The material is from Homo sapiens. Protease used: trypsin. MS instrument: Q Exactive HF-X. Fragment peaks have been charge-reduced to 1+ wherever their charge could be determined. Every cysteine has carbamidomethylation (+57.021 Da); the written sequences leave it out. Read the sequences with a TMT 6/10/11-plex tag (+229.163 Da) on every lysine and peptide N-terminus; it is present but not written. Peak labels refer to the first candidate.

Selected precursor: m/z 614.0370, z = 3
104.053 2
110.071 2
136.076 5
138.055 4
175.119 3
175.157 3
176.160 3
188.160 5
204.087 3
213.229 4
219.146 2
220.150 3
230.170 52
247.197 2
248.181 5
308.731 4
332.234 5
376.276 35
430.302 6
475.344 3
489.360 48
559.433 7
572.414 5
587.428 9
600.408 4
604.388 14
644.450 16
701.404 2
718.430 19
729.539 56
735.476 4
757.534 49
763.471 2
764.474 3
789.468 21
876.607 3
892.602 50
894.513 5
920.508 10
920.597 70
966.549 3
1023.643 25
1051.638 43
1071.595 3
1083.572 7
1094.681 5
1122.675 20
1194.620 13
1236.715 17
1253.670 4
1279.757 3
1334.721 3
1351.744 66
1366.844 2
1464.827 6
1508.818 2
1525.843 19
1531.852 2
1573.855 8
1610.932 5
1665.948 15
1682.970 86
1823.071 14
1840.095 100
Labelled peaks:
376.276  y1+
489.360  y2+
604.388  y3+
718.430  y4+
789.468  y5+
920.508  y6+
1083.572  y7+
1253.670  y9+
587.428  b1+
644.450  b2+
757.534  b3+
920.597  b4+
1051.638  b5+
1122.675  b6+
1236.715  b7+
1351.744  b8+
1464.827  b9+
701.404  y4-NH3+
1334.721  b8-NH3+
559.433  a1+
729.539  a3+
892.602  a4+
1023.643  a5+
1094.681  a6+
1840.095  parent+
104.053  imm(M)
136.076  imm(Y)
230.170  intact tag
Putative peptide: KGLYMANDLK [firm]
Backbone bonds with an ion: 9 of 9
Source protein: Glutathione S-transferase kappa 1 (GSTK1, Q9Y2Q3)
Residues: 62-71
Taxon: Homo sapiens
Precursor neutral mass: 1839.089 Da
Stretches of unproven order: none